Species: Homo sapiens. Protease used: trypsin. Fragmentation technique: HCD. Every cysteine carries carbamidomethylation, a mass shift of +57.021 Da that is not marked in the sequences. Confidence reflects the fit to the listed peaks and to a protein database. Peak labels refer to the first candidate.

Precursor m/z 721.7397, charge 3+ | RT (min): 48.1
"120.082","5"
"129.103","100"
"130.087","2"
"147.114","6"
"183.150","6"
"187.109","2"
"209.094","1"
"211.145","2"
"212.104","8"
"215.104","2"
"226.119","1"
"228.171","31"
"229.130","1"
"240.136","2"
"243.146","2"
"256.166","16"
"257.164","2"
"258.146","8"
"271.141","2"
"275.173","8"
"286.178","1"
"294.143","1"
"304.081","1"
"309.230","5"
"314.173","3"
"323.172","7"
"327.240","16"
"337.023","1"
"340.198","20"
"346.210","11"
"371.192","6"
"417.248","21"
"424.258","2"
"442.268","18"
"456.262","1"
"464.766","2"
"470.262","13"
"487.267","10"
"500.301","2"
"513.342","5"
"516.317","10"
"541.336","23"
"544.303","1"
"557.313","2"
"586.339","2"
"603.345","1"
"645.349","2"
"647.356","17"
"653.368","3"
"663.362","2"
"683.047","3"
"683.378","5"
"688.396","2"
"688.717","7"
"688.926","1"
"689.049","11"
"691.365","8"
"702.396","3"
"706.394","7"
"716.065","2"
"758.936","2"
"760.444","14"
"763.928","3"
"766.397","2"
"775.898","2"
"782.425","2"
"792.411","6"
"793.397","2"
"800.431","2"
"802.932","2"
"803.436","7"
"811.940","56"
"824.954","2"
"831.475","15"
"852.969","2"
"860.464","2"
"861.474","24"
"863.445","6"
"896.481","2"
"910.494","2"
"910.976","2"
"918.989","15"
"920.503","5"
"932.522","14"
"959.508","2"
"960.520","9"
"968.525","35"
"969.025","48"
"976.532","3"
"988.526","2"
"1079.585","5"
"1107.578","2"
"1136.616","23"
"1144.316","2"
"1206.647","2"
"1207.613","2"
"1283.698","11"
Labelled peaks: y1 +K = 147.114, y2 +Q = 275.173, y3 +A = 346.210, y4 +A = 417.248, y5 +V = 516.317, y6 +M = 647.356, y7 +L = 760.444, y8 +A = 831.475, y9 +T = 932.522, y10 +F = 1079.585, y11 +G = 1136.616, y12 +F = 1283.698, y13++ +K = 706.394, y15++ +PN = 811.940, y16++ +V = 861.474, y17++ +D = 918.989, y18++ +V = 968.525, y19+++ +K = 688.717, b2 +VK = 228.171, b3 +V = 327.240, b4 +D = 442.268, b5 +V = 541.336, b13++ = 702.396, b14++ +L = 758.936, y1-H2O = 129.103, y1-NH3 = 130.087, y2-H2O = 257.164, y2-NH3 = 258.146, y15-H2O++ = 802.932, y15-NH3++ = 803.436, y16-NH3++ = 852.969, y18-H2O++ = 959.508, b2-NH3 = 211.145, b3-H2O = 309.230, b4-H2O = 424.258, a5 = 513.342, parent-NH3+++ = 716.065, int. VD-CO = 187.109, int. PN = 212.104, int. VD = 215.104, int. NK = 243.146, int. AAQ = 271.141, int. TAL = 286.178, int. VDV = 314.173, int. PNK = 340.198, int. PNKF = 487.267, Imm-F = 120.082, y19+++ isotope = 689.049, y18++ isotope = 969.025
Peptide call: VKVDVPNKFGFTALMVAAQK
Probability: 99%
Mods: none
Theoretical neutral mass: 2162.1922 Da
Mass error: +2.4 ppm
Protein: Fibronectin type 3 and ankyrin repeat domains protein 1 (FANK1, Q8TC84)
Residues: 135-154
Protein's organism: Homo sapiens
Neutral mass: 2162.197 Da
Order taken from the database: P6-N7